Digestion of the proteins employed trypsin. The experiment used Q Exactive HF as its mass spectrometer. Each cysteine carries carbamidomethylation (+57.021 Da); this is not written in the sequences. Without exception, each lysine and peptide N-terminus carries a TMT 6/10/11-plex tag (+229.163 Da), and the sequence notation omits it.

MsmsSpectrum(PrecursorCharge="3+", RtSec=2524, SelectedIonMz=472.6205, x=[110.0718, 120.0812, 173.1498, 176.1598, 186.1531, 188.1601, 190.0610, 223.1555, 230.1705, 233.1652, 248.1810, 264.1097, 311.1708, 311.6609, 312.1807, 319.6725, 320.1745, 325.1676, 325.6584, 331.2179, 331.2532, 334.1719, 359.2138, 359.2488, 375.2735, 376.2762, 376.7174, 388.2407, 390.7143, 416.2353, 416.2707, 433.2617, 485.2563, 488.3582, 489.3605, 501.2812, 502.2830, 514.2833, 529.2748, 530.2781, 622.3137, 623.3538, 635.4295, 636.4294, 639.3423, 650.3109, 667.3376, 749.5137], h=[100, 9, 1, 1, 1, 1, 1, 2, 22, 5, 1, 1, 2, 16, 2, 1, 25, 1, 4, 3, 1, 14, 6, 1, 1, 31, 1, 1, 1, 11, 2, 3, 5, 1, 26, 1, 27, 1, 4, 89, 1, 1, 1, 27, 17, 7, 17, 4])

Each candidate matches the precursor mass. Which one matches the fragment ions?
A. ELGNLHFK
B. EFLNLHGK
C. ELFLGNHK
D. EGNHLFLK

Answer: D
Series b and y, matched ions: 2 for A, 2 for B, 2 for C and 10 for D.

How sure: 0.99
Annotated peaks:
- immonium H, 110.0718
- b3, 530.2781
- y1, 376.2762
- y3, 636.4294
- a3, 502.2830
- y2, 489.3605
- cleaved tag, 230.1705
- a4, 639.3423
- b4, 667.3376
- b4++, 334.1719
- b2, 416.2353
- immonium F, 120.0812
- b4-NH3, 650.3109
- b1, 359.2138
- b4-NH3++, 325.6584
- y4, 749.5137
- a1, 331.2179
- b4-H2O++, 325.1676
- a2, 388.2407
- y1-NH3, 359.2488
- b5++, 390.7143